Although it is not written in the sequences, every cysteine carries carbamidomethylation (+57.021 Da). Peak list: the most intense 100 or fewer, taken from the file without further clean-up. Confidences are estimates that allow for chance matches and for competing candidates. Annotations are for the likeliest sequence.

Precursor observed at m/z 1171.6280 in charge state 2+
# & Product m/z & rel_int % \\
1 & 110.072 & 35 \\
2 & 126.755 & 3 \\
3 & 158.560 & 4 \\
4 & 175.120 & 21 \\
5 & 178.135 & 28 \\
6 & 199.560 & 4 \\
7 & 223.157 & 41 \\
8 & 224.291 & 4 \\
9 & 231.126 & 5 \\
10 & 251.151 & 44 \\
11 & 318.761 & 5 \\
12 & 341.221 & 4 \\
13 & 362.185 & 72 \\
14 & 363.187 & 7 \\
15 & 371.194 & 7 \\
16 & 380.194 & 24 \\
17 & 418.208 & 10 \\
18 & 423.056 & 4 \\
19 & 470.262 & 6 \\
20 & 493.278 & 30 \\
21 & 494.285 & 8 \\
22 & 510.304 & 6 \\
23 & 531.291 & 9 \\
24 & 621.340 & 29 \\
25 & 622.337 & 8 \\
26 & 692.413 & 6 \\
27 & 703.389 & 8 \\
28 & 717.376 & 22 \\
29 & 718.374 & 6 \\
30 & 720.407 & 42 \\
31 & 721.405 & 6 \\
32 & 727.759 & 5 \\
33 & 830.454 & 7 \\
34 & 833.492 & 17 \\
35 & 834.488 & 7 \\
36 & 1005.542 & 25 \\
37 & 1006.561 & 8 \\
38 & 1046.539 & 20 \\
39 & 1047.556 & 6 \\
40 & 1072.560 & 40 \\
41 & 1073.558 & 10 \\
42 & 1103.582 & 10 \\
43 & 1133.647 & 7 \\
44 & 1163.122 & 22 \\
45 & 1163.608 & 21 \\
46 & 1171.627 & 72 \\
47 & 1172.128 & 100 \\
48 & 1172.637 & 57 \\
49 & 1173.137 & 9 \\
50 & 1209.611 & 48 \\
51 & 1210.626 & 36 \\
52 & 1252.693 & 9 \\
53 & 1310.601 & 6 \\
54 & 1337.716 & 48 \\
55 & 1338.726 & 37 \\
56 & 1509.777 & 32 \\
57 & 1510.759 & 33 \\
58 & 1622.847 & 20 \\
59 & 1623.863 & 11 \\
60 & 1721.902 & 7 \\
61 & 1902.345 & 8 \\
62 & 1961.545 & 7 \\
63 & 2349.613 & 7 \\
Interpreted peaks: 110.072 imm(H), 175.120 y1, 223.157 a2, 251.151 b2, 341.221 internal IQV, 362.185 b3-H2O, 363.187 b3-H2O M+1, 371.194 internal EIQ, 380.194 b3, 418.208 y3, 470.262 internal EIQV, 493.278 b4, 494.285 b4 M+1, 531.291 y4, 621.340 b5, 692.413 a6, 703.389 b6-NH3, 717.376 y5, 718.374 y5 M+1, 720.407 b6, 721.405 b6 M+1, 830.454 y6, 833.492 b7, 834.488 b7 M+1, 1005.542 b9, 1072.560 y9, 1073.558 y9 M+1, 1133.647 b10, 1163.122 p-NH3 2+, 1171.627 p 2+, 1172.128 p 2+ M+1, 1172.637 p 2+ M+2, 1173.137 p 2+ M+3, 1209.611 y10, 1252.693 b11-H2O, 1337.716 y11, 1338.726 y11 M+1, 1509.777 y13, 1622.847 y14, 1623.863 y14 M+1, 1721.902 y15
Assignment: HIEIQVLGDKHGNALWLNER [99%]
Modified residues: none
Chemical formula: C104H164N32O30
Monoisotopic mass: 2341.2291 Da
Precursor mass error: +5.3 ppm
Intensity explained: 81%
Backbone bonds with an ion: 14 of 19
Residues the ladder does not order: H1-I2, G8-D9, G12-A14, N18-E19

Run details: In terms of species, the sample is from Homo sapiens. Enzyme used for proteolysis: trypsin. Fragmentation technique: HCD.